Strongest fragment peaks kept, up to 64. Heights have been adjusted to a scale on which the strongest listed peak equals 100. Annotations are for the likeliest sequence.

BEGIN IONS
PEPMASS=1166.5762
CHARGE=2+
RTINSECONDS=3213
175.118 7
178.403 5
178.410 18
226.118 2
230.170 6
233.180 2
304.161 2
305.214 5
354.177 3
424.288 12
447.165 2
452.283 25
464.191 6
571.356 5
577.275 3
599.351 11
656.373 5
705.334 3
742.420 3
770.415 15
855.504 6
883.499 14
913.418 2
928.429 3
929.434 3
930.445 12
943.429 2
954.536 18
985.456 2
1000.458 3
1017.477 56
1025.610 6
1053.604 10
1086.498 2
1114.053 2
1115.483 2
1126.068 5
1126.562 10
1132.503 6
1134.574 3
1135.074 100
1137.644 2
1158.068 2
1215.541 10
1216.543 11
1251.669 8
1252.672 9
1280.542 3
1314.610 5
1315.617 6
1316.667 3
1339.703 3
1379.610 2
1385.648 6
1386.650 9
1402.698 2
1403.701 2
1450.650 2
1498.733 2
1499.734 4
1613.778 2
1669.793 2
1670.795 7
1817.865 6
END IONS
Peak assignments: 1017.48 = y8; 452.28 = b1; 954.54 = b6; 770.42 = b4; 883.50 = b5; 424.29 = a1; 930.45 = y7; 599.35 = b2; 1216.54 = y10-CH4SO 13C; 1053.60 = b7; 1215.54 = y10-CH4SO; 1386.65 = y12-CH4SO 13C; 1252.67 = b9-CH4SO 13C; 1251.67 = b9-CH4SO; 175.12 = y1; 1025.61 = a7; 1315.62 = y11-CH4SO 13C; 1385.65 = y12-CH4SO; 855.50 = a5; 1132.50 = y9; 464.19 = y3; 305.21 = cleaved tag; 1314.61 = y11-CH4SO; 656.37 = b3; 571.36 = a2; 577.28 = y4; 742.42 = a4; 705.33 = y5; 1134.57 = precursor-CH4SO^2; 354.18 = int PQQ; 1000.46 = y8-NH3; 447.17 = y3-NH3; 1669.79 = y15-CH4SO; 1158.07 = precursor-NH3^2; 1403.70 = b10 13C; 913.42 = y7-NH3; 1498.73 = y13-CH4SO; 304.16 = y2; 1115.48 = y9-NH3; 1402.70 = b10; 226.12 = int PQ
Proposed sequence: (tmtpro)-FFGNLAVM(ox)DSPQQIC(cam)ER
Confidence in the match: high
Molecular formula: C95[13C]7H159N25[15N]2O31S2 | Monoisotopic mass: 2331.1312 Da | Cleavages seen: 15 of 16 | Protein's organism: Homo sapiens | Measured neutral mass: 2331.138 Da | Stretches of unproven order: P11-Q12

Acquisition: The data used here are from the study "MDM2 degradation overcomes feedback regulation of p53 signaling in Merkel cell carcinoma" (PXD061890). The specimen is from Homo sapiens. The proteins underwent trypsin digestion. Spectra were recorded on Orbitrap Fusion Lumos using HCD fragmentation.